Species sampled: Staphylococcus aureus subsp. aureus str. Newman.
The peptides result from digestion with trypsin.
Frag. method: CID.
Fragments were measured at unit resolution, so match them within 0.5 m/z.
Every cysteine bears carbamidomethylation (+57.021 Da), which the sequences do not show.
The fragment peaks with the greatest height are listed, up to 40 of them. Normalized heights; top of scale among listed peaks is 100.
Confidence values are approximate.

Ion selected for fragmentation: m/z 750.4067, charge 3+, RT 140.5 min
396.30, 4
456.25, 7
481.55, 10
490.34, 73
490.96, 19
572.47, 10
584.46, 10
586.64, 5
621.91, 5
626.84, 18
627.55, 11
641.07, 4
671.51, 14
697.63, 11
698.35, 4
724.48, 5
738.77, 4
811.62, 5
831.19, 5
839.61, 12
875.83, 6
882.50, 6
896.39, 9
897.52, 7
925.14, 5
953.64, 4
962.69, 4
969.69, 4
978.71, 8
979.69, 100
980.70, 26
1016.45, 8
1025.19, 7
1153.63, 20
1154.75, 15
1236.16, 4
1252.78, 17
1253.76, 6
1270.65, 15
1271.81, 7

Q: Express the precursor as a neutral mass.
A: 2248.198 Da = 3 × (m/z − 1.00728).

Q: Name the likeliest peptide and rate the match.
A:
#1 SIEEIVANLDSVPANIQTAVR[Label:13C(6)15N(4)]: 0.99

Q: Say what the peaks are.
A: y4 = 456.25, y5 = 584.46, y7 = 811.62, y8 = 882.50, y9 = 979.69, y9++ = 490.34, y12++ = 641.07, y17++ = 896.39, y19++ = 1025.19, b5 = 572.47, b6 = 671.51, b9 = 969.69, b11++ = 586.64, b12 = 1270.65, y9-NH3 = 962.69, y19-H2O++ = 1016.45, b7-H2O = 724.48, b11-H2O = 1153.63, b12-H2O = 1252.78, y6 or y13++ = 697.63, y16++ or b8-NH3 = 839.61, y9 M+1 = 980.70, b11-H2O M+1 = 1154.75, b12 M+1 = 1271.81

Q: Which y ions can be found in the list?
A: y4, y5, y7, y8, y9, y12, y17 and y19.